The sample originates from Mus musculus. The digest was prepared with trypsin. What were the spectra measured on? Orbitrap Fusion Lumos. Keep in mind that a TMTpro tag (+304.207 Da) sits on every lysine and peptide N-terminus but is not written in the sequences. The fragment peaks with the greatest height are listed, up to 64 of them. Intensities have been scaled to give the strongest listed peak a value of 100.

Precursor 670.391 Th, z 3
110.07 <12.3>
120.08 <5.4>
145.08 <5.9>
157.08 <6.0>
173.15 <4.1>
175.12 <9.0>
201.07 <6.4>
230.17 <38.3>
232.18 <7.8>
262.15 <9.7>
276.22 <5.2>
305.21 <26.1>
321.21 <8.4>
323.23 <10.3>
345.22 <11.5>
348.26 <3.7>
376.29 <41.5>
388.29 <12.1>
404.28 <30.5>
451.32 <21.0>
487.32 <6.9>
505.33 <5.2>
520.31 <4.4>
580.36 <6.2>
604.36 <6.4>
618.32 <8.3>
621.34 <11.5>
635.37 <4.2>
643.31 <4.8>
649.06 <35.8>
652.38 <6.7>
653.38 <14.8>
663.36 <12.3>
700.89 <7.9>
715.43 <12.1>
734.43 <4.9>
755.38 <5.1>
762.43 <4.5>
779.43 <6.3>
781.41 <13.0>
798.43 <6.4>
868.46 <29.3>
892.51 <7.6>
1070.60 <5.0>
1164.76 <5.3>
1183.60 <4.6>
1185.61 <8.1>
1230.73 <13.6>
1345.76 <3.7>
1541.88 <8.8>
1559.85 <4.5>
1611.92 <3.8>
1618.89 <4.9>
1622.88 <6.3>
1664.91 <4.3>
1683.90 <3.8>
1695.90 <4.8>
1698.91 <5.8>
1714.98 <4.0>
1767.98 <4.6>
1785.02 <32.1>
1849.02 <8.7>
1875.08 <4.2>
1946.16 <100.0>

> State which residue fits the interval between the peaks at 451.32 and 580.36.
They sit 129.04 apart, and that matches glutamate (E) (residue mass 129.04).

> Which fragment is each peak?
ion	m/z
y1	451.32
y2	580.36
y3	798.43
y4	1230.73
y5	1345.76
b1	404.28
b4	779.43
y3-NH3	781.41
y7-CH4SO	1541.88
b2-CH4SO	487.32
b4-CH4SO	715.43
a1	376.29
prec-CH4SO+++	649.06
tag ion	305.21

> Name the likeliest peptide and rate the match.
- VM(ox)LDKW(diox)EK 90%

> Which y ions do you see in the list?
y1, y2, y3, y4 and y5.